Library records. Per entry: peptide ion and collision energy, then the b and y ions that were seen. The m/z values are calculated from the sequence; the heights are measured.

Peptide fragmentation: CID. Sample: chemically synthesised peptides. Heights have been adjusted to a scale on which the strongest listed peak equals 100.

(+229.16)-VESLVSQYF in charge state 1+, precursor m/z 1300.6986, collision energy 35
458.2812 13 b2+
545.3132 20 b3+
658.3973 43 b4+
756.3926 2 y6+
757.4657 70 b5+
843.4247 4 y7+
844.4977 27 b6+
972.4673 67 y8+
1135.6196 100 b8+

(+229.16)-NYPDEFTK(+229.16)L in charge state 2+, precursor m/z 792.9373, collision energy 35
344.2131 40 b1+
489.3598 12 y2+
507.2765 56 b2+
539.8027 1 y7++
590.4075 13 y3+
604.3292 2 b3+
621.3344 5 y8++
719.3562 81 b4+
727.3900 54 b8++
737.4759 30 y4+
848.3987 25 b5+
866.5185 70 y5+
981.5454 6 y6+
995.4672 8 b6+
1078.5981 100 y7+
1096.5149 5 b7+
1241.6615 21 y8+

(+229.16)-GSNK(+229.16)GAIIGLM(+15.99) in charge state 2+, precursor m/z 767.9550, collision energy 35
279.1373 1 y2+
336.1588 2 y3+
449.2428 3 y4+
451.7766 2 b5++
487.2952 14 b6++
488.2666 7 b3+
543.8372 41 b7++
562.3269 1 y5+
600.3793 80 b8++
628.8900 74 b9++
685.4320 100 b10++
690.3855 2 y7+
845.5245 3 b4+
902.5460 1 b5+
973.5831 6 b6+
1047.6433 1 y8+
1086.6671 13 b7+
1199.7512 7 b8+
1256.7727 2 b9+
1369.8568 2 b10+

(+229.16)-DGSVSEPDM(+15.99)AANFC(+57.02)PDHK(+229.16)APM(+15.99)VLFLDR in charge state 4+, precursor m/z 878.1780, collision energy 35
489.2506 7 b3+
503.7731 4 y8++
524.6358 11 y11+++
550.2984 7 y4+
588.3190 21 b4+
595.3290 7 y13+++
648.6726 11 y14+++
663.3824 4 y5+
675.3511 14 b5+
697.6954 11 y15+++
717.9207 14 y10++
735.7097 18 y16+++
759.3888 18 y17+++
762.4509 4 y6+
783.0678 7 y18+++
786.4501 36 y11++
804.3937 100 b6+
811.7120 21 b18+++
832.0796 21 y19+++
835.3911 46 b19+++
843.9636 7 y12++
892.4899 36 y13++
902.7728 79 y21+++
916.7538 4 b21+++
949.7766 7 b22+++
972.5053 39 y14++
974.7977 4 y23+++
987.4713 7 b23+++
1006.5390 18 y8+
1007.8205 7 y24+++
1016.4734 21 b8+
1036.4941 7 b24+++
1038.4354 4 b17++
1046.0396 32 y15++
1055.8384 7 y26+++
1077.5762 7 y9+
1103.0609 57 y16++
1112.5311 57 b26+++
1138.5795 29 y17++
1163.5088 4 b9+
1174.0980 14 y18++
1234.5459 7 b10+
1247.6157 4 y19++
1305.5830 11 b11+
1353.6556 11 y21++
1566.6943 4 b13+